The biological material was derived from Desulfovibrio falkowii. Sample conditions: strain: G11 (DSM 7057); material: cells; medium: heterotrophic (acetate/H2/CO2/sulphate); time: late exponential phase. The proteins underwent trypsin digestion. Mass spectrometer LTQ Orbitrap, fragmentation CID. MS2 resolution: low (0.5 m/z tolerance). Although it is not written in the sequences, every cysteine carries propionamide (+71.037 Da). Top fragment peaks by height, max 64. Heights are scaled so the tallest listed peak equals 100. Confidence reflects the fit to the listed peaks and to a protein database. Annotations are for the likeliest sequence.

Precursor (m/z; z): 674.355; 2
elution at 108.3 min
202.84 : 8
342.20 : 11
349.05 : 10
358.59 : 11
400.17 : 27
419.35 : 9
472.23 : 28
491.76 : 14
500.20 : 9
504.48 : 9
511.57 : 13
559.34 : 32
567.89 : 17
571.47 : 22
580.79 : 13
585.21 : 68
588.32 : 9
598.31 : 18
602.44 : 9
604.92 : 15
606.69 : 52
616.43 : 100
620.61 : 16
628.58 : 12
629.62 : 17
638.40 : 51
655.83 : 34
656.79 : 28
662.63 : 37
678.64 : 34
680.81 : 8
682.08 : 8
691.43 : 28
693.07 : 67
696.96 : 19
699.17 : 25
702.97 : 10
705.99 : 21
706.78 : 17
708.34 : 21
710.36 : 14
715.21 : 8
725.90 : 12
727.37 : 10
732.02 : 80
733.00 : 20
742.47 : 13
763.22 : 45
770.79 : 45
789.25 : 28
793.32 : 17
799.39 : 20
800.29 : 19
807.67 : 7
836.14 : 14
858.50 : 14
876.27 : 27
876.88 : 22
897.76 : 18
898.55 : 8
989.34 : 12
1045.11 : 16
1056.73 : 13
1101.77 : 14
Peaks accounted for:
y6+ 559.34
y7+ +G 616.43
y8+ +F 763.22
y9+ +I 876.27
y10+ +L 989.34
b4+ 472.23
b5+ +I 585.21
b7+ +FG 789.25
b6-NH3+ 715.21
Match: MNILIFGPNGSGK
Match confidence: 90%
Formula: C60H98N16O17S; Monoisotopic mass: 1346.7017 Da; Explained intensity: 24%; Bonds covered: 5 of 12; Protein match: Adenylate kinase (adk, A0ABQ0E4Z5); Species: Desulfovibrio falkowii